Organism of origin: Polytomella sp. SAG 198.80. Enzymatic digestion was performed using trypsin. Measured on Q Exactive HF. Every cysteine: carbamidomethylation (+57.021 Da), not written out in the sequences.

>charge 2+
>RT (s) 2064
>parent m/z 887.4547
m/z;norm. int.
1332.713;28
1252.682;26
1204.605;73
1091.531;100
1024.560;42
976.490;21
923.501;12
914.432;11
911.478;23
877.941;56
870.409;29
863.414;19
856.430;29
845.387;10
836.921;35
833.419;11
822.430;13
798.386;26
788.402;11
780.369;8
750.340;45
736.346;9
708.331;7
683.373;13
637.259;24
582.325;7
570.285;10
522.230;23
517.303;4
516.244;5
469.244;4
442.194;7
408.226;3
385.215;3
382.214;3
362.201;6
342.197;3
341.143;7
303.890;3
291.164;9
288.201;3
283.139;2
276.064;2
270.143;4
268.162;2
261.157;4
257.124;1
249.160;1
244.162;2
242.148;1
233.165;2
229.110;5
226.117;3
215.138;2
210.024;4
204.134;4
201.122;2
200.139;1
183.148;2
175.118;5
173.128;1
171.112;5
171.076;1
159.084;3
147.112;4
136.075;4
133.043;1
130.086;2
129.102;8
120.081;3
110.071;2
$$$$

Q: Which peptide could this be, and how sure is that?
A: TPAGDKLDLILN[Deamidated]CASGK
Reliability: 99%

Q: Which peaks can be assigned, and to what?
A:
147.112  y1
204.134  y2
291.164  y3
362.201  y4
522.230  y5
637.259  y6
750.340  y7
863.414  y8
1091.531  y10
1204.605  y11
1332.713  y12
788.402  y15(2+)
836.921  y16(2+)
270.143  b3
442.194  b5
570.285  b6
683.373  b7
798.386  b8
911.478  b9
1024.560  b10
1252.682  b12
129.102  y1-H2O
130.086  y1-NH3
171.112  a2
242.148  a3
226.117  PAG internal
276.064  N[Deamidated]C internal
341.143  PAGD internal
342.197  LDL internal
582.325  PAGDKL internal
133.043  imm(C(cam))

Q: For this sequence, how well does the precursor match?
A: The mass error is -1.7 ppm, as the calculated m/z is 887.4562.

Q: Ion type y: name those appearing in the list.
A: y1, y2, y3, y4, y5, y6, y7, y8, y10, y11, y12, y15 and y16.